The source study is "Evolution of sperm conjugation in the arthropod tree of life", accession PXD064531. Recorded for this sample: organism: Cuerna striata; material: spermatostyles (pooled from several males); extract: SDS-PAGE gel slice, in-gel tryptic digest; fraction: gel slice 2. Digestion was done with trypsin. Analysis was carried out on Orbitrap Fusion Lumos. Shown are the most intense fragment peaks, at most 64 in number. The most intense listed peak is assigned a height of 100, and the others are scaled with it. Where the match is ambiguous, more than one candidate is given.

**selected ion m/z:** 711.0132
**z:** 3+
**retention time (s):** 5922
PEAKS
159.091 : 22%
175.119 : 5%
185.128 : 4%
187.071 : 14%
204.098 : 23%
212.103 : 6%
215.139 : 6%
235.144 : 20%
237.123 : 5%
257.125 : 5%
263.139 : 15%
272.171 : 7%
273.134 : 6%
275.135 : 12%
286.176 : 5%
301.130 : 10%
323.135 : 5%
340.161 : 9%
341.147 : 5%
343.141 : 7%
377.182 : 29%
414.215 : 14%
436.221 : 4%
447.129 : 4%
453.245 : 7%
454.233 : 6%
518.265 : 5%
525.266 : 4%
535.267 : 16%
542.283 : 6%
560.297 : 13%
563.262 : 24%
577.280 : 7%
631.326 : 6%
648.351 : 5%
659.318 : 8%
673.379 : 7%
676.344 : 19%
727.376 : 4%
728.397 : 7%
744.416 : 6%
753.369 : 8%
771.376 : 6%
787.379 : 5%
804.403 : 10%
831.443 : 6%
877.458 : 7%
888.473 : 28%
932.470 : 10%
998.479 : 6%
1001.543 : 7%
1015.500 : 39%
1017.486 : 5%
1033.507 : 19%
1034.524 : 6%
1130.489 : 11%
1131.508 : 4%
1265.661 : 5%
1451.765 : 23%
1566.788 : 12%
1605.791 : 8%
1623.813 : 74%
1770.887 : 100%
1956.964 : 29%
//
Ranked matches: {"SSWFGDSVIELGSAIC[+57.0215]KPR, carrying a sodium ion in place of a proton (+21.982 Da) at an undetermined site": 0.90}
Protein: Amine oxidase domain-containing protein (g.27989, A0A1B6H337)
Position in protein: 127-145
Ions assigned: 175.119 y1 | 272.171 y2 | 560.297 y4 | 673.379 y5 | 744.416 y6 | 831.443 y7 | 888.473 y8 | 1265.661 y11 | 1451.765 y13 | 1566.788 y14 | 1623.813 y15 | 1770.887 y16 | 1956.964 y17 | 542.283 y4-H2O | 436.221 y8-NH3²⁺ | 1605.791 y15-H2O | 343.141 b3-H2O | 185.128 int. AI | 159.091 immonium W